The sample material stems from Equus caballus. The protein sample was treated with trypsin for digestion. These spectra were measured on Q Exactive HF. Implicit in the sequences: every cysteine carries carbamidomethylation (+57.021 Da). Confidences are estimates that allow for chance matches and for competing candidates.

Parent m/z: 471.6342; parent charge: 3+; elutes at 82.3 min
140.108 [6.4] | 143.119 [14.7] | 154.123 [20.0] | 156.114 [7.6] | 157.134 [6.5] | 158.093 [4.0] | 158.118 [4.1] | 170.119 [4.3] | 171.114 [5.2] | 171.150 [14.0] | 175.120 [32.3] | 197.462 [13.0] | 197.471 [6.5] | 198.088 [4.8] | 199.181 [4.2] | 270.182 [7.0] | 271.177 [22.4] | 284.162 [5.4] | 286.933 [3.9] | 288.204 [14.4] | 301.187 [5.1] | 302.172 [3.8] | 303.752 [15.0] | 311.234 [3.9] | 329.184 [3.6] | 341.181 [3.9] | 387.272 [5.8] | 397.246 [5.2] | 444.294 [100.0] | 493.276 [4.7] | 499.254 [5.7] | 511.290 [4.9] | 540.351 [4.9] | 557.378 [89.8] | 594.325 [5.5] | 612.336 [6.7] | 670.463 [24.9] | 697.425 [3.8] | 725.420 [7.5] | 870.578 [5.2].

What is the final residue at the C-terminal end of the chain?
R, arginine.

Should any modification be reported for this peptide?
Nope.

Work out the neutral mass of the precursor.
It comes to 1411.881 Da, via (m/z − 1.00728) × 3.

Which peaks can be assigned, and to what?
y1 (175.120) | y2 (288.204) | y3 (387.272) | y4 (444.294) | y5 (557.378) | y6 (670.463) | y8 (870.578) | b2 (171.114) | b4 (329.184) | y1-NH3 (158.093) | y2-NH3 (271.177) | y5-NH3 (540.351) | b7-H2O (612.336) | b8-H2O (725.420) | a2 (143.119) | a4 (301.187) | internal-LGV (270.182) | internal-ITS-H2O (284.162) | internal-ITS (302.172)

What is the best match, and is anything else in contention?
* IGTGITSLILGVIR - 0.99

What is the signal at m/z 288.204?
The ion y2 gives the peak at m/z 288.204; it corresponds to the last 2 residues (IR), charge 1+.

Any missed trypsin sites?
None.

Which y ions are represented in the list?
y1, y2, y3, y4, y5, y6 and y8.